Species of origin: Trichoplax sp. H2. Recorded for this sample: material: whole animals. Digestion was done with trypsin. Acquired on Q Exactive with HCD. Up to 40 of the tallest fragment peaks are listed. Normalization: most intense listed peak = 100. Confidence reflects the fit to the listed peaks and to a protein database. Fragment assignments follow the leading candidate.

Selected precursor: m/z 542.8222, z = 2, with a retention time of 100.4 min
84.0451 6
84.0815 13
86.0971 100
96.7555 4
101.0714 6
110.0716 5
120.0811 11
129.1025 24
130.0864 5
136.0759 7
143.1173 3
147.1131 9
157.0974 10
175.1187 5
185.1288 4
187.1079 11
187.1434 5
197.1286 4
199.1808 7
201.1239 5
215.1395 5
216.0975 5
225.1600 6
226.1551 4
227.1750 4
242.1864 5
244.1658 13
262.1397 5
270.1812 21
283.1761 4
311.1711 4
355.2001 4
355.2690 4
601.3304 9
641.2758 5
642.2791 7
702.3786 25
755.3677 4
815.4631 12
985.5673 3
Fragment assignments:
immonium L/I	86.10
y6	702.38
a2	129.10
b3	270.18
immonium K-NH3	84.08
y2	244.17
y7	815.46
b2	157.10
y1	147.11
y5	601.33
LL-CO internal	199.18
immonium Q-NH3	84.05
immonium Q	101.07
a3	242.19
LT-CO internal	187.14
LT internal	215.14
y1-NH3	130.09
y2-H2O	226.16
LT-H2O internal	197.13
LL internal	227.18
y3-NH3	355.20
y9	985.57
Candidate sequences:
  VGLLTTQQPK (very high)
Chemical formula: C48H85N13O15
Calculated mass: 1083.6288 Da
Share of listed intensity explained: 75%
Bonds covered: 7 of 9
Protein match: Vacuolar protein sorting-associated protein 33A (TRIADDRAFT_57259, B3RYY4)